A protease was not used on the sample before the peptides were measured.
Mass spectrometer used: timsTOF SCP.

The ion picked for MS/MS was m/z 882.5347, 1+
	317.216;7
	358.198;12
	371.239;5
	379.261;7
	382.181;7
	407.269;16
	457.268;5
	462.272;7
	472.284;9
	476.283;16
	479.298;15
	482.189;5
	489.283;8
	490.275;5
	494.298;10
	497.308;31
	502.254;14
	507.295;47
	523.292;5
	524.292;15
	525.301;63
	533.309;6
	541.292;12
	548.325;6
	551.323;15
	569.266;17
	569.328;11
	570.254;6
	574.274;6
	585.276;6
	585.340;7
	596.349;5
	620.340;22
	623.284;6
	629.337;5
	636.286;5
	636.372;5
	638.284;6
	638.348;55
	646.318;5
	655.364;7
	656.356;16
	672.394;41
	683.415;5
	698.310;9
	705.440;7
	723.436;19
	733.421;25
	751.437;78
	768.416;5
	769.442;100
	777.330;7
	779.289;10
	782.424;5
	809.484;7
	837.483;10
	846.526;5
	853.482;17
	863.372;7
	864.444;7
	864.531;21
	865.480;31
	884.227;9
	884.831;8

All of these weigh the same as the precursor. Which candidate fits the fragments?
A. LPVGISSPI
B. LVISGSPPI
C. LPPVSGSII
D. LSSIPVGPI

C, i.e. LPPVSGSII.

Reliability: very strong, 99%
Ions assigned:
ion	m/z
y_8	769.44
b_8	751.44
b_7	638.35
y_7	672.39
precursor-NH3	865.48
b_8-H2O	733.42
b_7-H2O	620.34
precursor-H2O	864.53
a_8	723.44
y_5	476.28
b_4	407.27
b_6	551.32
PVSGSI internal	541.29
b_5	494.30
b_6-H2O	533.31
y_4-H2O	371.24